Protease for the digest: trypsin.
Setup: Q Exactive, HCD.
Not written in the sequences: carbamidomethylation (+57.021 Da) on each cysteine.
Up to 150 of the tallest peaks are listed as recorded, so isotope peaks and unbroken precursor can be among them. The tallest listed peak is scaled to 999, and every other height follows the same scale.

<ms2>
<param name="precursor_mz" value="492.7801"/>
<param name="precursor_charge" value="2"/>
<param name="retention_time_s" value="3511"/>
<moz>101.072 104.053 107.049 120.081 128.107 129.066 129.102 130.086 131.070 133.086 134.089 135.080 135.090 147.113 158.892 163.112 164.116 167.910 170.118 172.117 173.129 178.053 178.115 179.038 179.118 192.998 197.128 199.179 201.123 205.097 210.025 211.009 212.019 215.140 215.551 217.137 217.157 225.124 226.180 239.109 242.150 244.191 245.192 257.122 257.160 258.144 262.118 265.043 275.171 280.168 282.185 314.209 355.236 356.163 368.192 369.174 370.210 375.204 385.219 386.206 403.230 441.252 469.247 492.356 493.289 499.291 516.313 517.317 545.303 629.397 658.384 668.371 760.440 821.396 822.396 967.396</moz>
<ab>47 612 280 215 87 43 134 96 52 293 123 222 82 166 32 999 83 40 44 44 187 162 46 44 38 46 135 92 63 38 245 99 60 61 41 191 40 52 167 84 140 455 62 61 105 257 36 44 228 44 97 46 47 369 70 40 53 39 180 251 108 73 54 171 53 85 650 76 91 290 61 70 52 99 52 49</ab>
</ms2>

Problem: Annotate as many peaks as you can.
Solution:
516.313: y4
104.053: imm(M)
356.163: b3
629.397: y5
258.144: y2-17
386.206: y3-17
275.171: y2
385.219: y3-18
147.113: y1
197.128: a2
129.102: y1-18
403.230: y3
257.160: y2-18
130.086: y1-17
499.291: y4-17
517.317: y4 13C
441.252: a4
469.247: b4
370.210: int. LQQ
760.440: y6
225.124: b2
355.236: int. ILQ
101.072: imm(Q)

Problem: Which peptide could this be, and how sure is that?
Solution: [Gln->pyro-Glu]-QLMILQQK
How sure: firm, 99%

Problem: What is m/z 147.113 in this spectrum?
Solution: The signal at m/z 147.113 corresponds to y1, namely the last residue (K), charge 1+.

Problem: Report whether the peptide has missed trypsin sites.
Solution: Zero.